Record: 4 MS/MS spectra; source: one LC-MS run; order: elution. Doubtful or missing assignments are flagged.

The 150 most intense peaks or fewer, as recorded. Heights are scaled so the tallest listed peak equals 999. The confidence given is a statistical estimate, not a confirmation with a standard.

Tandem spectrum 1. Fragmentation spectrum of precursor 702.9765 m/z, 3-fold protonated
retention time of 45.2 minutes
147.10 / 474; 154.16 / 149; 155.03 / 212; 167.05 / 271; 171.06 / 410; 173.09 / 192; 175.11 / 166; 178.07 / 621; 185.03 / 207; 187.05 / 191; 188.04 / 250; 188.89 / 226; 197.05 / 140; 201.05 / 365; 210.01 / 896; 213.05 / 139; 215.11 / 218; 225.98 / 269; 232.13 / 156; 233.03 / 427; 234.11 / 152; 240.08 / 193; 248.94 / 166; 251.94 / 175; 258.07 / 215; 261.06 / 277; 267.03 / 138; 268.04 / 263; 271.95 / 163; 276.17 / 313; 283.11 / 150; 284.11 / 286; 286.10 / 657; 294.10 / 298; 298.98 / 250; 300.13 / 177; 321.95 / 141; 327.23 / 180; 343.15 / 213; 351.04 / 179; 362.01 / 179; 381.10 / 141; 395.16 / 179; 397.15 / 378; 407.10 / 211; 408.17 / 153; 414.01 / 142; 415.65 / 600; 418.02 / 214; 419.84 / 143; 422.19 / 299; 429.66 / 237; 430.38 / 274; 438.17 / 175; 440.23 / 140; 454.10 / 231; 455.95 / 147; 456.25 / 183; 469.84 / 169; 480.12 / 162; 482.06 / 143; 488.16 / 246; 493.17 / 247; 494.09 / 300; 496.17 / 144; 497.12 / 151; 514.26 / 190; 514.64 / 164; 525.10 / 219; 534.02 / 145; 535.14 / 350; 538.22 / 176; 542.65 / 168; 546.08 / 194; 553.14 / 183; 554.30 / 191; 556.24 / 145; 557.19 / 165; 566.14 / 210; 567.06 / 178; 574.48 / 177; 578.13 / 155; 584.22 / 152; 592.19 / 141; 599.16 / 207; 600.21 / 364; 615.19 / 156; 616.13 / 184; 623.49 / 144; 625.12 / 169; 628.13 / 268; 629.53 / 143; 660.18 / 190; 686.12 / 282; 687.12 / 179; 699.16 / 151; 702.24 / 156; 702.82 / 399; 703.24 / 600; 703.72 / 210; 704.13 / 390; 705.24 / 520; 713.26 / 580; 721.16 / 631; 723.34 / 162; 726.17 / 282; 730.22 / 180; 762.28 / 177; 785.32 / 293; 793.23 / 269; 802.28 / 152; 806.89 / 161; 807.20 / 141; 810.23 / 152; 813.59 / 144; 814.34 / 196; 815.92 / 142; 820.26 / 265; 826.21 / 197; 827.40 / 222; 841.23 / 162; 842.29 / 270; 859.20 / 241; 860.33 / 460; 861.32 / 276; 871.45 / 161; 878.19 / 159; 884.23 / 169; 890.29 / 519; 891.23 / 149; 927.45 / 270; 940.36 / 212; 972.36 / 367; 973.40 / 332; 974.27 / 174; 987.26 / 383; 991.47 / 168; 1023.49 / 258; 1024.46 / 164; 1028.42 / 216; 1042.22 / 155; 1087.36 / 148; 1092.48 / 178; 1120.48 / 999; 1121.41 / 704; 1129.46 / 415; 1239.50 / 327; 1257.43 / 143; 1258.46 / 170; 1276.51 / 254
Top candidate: KC(+57.02)AC(+57.02)SNHEPYFGYAGAFK (99%)
Share of listed intensity explained: 20%
Bond coverage: 10 of 17
Neutral mass: 2105.908 Da
Cleavage: one end was not made by the enzyme
Annotation:
* 147.10 = y1
* 294.10 = y2
* 422.19 = y4
* 493.17 = y5
* 713.26 = y7
* 860.33 = y8
* 1023.49 = y9
* 1120.48 = y10
* 721.16 = b6
* 987.26 = b8
* 494.09 = b8²⁺
* 542.65 = b9²⁺
* 726.17 = b12²⁺
* 276.17 = y2-H2O
* 842.29 = y8-H2O
* 841.23 = b7-NH3
* 861.32 = y8 iso1
* 1024.46 = y9 iso1
* 1121.41 = y10 iso1

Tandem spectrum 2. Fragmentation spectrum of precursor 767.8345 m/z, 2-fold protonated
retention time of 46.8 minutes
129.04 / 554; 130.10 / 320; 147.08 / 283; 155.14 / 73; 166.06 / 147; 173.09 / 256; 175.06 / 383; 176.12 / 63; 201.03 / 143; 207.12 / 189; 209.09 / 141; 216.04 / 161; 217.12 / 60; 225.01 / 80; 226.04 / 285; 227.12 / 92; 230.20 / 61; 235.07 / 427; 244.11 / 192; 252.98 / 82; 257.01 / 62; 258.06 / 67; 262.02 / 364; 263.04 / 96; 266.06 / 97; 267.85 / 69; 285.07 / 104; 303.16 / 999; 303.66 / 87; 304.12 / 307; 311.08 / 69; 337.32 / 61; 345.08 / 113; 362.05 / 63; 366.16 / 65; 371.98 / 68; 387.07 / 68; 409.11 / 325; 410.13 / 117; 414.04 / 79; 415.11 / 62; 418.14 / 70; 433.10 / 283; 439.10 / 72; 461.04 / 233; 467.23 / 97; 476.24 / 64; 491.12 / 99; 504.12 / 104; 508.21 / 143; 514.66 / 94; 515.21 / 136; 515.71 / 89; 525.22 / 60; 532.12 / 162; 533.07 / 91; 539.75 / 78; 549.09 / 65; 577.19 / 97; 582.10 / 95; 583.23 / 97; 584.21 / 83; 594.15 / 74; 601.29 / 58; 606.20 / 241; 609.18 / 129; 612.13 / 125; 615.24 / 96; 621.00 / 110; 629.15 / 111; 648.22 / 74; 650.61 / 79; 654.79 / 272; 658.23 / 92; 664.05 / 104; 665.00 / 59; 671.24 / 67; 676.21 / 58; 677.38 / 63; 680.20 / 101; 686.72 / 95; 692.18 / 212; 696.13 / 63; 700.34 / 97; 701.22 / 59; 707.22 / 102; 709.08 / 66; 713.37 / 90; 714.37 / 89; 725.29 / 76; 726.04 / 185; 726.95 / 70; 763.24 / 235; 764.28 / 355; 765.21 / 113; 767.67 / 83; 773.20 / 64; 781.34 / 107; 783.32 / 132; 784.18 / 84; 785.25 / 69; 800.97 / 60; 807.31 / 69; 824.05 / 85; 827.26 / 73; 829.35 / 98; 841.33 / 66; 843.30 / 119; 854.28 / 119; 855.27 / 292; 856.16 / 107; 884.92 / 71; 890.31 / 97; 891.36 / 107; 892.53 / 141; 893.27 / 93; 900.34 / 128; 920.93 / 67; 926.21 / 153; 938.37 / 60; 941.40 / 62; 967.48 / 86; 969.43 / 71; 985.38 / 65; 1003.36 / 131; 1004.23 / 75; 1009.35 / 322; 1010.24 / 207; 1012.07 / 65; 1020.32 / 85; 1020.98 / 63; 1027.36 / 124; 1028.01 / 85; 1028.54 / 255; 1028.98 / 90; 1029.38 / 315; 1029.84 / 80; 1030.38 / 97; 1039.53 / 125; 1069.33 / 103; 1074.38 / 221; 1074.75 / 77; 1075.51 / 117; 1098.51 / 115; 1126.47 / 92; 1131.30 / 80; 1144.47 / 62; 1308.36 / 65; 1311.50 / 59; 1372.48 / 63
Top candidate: E(-18.01)DPHAC(+57.02)YATVFDK (50%); or ED(-18.01)PHAC(+57.02)YATVFDK (40%)
Neutral mass: 1533.654 Da
Annotation for the first candidate:
* 147.08 = y1
* 262.02 = y2
* 409.11 = y3
* 508.21 = y4
* 609.18 = y5
* 680.20 = y6
* 843.30 = y7
* 1003.36 = y8
* 1074.38 = y9
* 606.20 = y10²⁺
* 654.79 = y11²⁺
* 461.04 = b4
* 532.12 = b5
* 692.18 = b6
* 855.27 = b7
* 926.21 = b8
* 1027.36 = b9
* 1126.47 = b10
* 129.04 = y1-H2O
* 491.12 = y4-NH3
* 985.38 = y8-H2O
* 1009.35 = b9-H2O
* 433.10 = a4
* 504.12 = a5
* 827.26 = a7
* 410.13 = y3 iso1
* 856.16 = b7 iso1
* 1004.23 = y8 iso1
* 1010.24 = b9-H2O iso1

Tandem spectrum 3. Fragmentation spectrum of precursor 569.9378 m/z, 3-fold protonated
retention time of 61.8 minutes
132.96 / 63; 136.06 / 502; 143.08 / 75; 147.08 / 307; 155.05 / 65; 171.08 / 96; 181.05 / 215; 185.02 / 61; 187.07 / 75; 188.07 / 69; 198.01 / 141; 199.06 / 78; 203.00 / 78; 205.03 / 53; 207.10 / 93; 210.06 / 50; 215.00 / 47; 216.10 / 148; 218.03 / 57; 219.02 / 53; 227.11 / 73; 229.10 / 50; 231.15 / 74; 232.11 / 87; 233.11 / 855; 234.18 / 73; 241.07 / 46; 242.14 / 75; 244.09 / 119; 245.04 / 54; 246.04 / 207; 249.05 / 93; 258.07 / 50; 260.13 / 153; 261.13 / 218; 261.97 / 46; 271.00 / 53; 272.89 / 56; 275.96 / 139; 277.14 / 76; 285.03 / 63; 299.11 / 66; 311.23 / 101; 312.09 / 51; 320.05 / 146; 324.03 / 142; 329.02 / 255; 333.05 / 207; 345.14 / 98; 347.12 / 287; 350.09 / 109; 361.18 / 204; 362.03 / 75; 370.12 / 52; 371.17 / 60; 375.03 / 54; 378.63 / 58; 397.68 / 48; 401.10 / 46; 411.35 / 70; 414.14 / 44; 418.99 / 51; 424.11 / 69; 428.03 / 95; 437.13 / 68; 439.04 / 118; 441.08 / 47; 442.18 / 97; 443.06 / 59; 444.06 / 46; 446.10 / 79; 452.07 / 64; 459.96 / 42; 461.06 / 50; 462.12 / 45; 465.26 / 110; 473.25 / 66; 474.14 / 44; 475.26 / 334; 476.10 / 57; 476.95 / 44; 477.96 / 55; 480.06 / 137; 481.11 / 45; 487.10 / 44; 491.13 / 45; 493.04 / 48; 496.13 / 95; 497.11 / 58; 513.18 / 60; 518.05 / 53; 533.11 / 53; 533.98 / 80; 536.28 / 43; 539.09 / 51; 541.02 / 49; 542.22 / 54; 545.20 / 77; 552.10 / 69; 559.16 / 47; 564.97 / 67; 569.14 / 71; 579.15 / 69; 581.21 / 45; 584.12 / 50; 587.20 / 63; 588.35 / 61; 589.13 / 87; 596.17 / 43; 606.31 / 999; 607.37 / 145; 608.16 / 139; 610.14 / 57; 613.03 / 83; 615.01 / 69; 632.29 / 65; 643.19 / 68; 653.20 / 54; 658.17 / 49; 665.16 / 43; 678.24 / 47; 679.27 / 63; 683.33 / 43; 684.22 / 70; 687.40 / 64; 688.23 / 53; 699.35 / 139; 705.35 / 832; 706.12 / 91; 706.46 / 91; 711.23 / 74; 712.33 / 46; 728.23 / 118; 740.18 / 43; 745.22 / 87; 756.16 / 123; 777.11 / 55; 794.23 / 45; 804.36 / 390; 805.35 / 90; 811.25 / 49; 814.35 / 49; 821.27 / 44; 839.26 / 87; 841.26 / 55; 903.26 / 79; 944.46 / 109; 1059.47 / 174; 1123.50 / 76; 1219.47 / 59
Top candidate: FLYC(+57.02)DGM(+15.99)VVMNTLK selected as M+1 (99%)
Share of listed intensity explained: 38%
Bond coverage: 12 of 13
Neutral mass: 1706.792 Da (M+1 peak)
Annotation:
* 147.08 = y1
* 260.13 = y2
* 361.18 = y3
* 181.05 = y3²⁺
* 475.26 = y4
* 606.31 = y5
* 705.35 = y6
* 804.36 = y7
* 1123.50 = y10
* 261.13 = b2
* 424.11 = b3
* 699.35 = b5
* 756.16 = b6
* 903.26 = b7
* 687.40 = y6-H2O
* 233.11 = a2
* 728.23 = a6
* 136.06 = immonium Y
* 476.10 = y4 iso1
* 607.37 = y5 iso1
* 805.35 = y7 iso1

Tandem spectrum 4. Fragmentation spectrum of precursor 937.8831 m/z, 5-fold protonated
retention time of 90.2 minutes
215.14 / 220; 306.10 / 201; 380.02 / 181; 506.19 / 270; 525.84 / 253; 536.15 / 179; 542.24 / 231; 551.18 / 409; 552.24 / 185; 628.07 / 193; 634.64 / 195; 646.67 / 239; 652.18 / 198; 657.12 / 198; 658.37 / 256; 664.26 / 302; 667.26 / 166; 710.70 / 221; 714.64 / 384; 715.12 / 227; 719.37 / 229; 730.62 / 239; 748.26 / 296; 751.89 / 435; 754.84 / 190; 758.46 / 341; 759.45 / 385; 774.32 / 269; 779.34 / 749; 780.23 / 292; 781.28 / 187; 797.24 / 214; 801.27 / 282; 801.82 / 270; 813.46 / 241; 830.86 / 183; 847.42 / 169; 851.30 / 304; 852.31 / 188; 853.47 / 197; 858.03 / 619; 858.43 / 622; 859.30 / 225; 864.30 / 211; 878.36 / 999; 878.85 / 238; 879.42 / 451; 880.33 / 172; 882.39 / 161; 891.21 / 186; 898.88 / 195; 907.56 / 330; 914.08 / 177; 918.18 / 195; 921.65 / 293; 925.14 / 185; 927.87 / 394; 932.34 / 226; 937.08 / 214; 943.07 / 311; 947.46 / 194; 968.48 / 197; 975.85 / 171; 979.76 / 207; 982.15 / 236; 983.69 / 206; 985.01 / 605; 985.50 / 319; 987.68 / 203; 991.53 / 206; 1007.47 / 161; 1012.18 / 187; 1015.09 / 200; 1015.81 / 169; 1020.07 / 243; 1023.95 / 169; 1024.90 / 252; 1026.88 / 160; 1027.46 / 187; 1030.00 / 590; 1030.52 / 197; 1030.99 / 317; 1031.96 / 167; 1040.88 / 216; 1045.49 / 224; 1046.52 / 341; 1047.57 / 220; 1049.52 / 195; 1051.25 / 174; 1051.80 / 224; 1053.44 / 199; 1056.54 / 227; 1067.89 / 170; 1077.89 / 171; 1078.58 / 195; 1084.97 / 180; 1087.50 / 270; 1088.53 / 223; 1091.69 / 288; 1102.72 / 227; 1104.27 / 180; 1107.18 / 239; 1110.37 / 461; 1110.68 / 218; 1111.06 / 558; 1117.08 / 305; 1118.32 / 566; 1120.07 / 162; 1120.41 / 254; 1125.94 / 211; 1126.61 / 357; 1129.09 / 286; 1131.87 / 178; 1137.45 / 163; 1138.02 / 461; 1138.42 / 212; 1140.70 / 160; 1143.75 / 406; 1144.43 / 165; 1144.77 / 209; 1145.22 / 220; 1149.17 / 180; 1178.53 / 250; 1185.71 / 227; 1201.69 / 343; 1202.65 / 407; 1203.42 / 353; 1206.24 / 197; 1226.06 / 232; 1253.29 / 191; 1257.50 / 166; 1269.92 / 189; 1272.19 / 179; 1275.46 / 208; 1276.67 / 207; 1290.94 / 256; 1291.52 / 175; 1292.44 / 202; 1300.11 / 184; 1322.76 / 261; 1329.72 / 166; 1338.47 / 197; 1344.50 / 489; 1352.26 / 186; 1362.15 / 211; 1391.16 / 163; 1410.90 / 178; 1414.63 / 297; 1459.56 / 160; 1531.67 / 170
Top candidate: unassigned
Neutral mass: 4684.379 Da

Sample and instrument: Digested with trypsin. Fragmentation was carried out by HCD. Fragment m/z values are accurate only to about 0.5.